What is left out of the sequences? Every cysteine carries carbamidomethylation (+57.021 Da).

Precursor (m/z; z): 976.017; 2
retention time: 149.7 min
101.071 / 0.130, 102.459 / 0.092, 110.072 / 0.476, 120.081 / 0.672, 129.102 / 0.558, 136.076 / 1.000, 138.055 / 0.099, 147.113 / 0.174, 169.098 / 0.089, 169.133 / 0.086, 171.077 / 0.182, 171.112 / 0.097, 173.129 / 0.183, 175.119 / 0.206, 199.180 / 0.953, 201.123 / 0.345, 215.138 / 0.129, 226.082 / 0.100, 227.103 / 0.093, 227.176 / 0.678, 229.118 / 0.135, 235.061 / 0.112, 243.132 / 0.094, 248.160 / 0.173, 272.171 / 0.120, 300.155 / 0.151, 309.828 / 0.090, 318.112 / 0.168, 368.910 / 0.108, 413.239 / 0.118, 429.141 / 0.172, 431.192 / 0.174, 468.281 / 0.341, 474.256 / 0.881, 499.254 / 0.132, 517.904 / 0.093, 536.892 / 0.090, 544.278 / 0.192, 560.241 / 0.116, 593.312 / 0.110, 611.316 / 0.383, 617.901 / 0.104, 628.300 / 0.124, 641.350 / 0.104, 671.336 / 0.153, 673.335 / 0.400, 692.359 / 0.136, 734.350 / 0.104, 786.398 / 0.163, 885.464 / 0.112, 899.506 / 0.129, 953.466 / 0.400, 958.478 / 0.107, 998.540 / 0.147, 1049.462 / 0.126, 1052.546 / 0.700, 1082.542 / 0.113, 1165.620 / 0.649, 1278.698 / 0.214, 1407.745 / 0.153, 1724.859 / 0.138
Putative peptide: LLEGMELIVS[Formyl]QVHPETK
Confidence in the match: 0.85
Lower-ranked matches: none of these - 0.15
PTMs: formylation on S10 | Molecular formula: C86H143N21O28S | Share of listed intensity explained: 55% | Bonds covered: 11 of 16
What each peak is:
101.071 / 0.130 <immonium Q>, 102.459 / 0.092 <n/a>, 110.072 / 0.476 <immonium H>, 120.081 / 0.672 <n/a>, 129.102 / 0.558 <y1-H2O>, 136.076 / 1.000 <n/a>, 138.055 / 0.099 <n/a>, 147.113 / 0.174 <y1>, 169.098 / 0.089 <n/a>, 169.133 / 0.086 <n/a>, 171.077 / 0.182 <n/a>, 171.112 / 0.097 <n/a>, 173.129 / 0.183 <n/a>, 175.119 / 0.206 <n/a>, 199.180 / 0.953 <a2>, 201.123 / 0.345 <n/a>, 215.138 / 0.129 <LE-CO internal>, 226.082 / 0.100 <n/a>, 227.103 / 0.093 <PE internal>, 227.176 / 0.678 <b2>, 229.118 / 0.135 <n/a>, 235.061 / 0.112 <n/a>, 243.132 / 0.094 <LE internal>, 248.160 / 0.173 <y2>, 272.171 / 0.120 <n/a>, 300.155 / 0.151 <LEG internal>, 309.828 / 0.090 <n/a>, 318.112 / 0.168 <EGM internal>, 368.910 / 0.108 <n/a>, 413.239 / 0.118 <b4>, 429.141 / 0.172 <n/a>, 431.192 / 0.174 <LEGM internal>, 468.281 / 0.341 <n/a>, 474.256 / 0.881 <y4>, 499.254 / 0.132 <n/a>, 517.904 / 0.093 <n/a>, 536.892 / 0.090 <n/a>, 544.278 / 0.192 <b5>, 560.241 / 0.116 <n/a>, 593.312 / 0.110 <y5-H2O>, 611.316 / 0.383 <y5>, 617.901 / 0.104 <n/a>, 628.300 / 0.124 <n/a>, 641.350 / 0.104 <n/a>, 671.336 / 0.153 <n/a>, 673.335 / 0.400 <n/a>, 692.359 / 0.136 <n/a>, 734.350 / 0.104 <n/a>, 786.398 / 0.163 <b7>, 885.464 / 0.112 <n/a>, 899.506 / 0.129 <n/a>, 953.466 / 0.400 <y8>, 958.478 / 0.107 <n/a>, 998.540 / 0.147 <n/a>, 1049.462 / 0.126 <n/a>, 1052.546 / 0.700 <y9>, 1082.542 / 0.113 <n/a>, 1165.620 / 0.649 <y10>, 1278.698 / 0.214 <y11>, 1407.745 / 0.153 <y12>, 1724.859 / 0.138 <y15>

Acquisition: The sample derives from Homo sapiens. The sample: material: tumor tissue; clinical group: adamantinomatous craniopharyngioma. Protein digestion was performed with trypsin. MS/MS on Q Exactive Plus, fragmentation by HCD.